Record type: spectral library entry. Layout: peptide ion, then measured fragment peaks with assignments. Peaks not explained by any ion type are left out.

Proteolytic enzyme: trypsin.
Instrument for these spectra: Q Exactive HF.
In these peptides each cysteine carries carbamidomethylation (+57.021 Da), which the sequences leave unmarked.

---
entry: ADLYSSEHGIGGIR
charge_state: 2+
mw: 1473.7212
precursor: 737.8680
Mz: [110.072, 136.076, 175.120, 187.071, 300.155, 402.247, 572.348, 588.293, 644.832, 702.345, 709.411, 728.862, 838.451, 925.483, 1012.519, 1175.585]
ab: [35.3, 78.9, 41.3, 10.6, 32.3, 10.2, 39.3, 27.6, 14.6, 9.2, 49.2, 11.8, 10.3, 29.8, 100.0, 21.1]
assignment: ["imm H", "imm Y", "y1", "b2", "b3", "y4", "y6", "y11++", "y12++", "y13++", "y7", "prec-H2O++", "y8", "y9", "y10", "y11"]
Match confidence: 0.99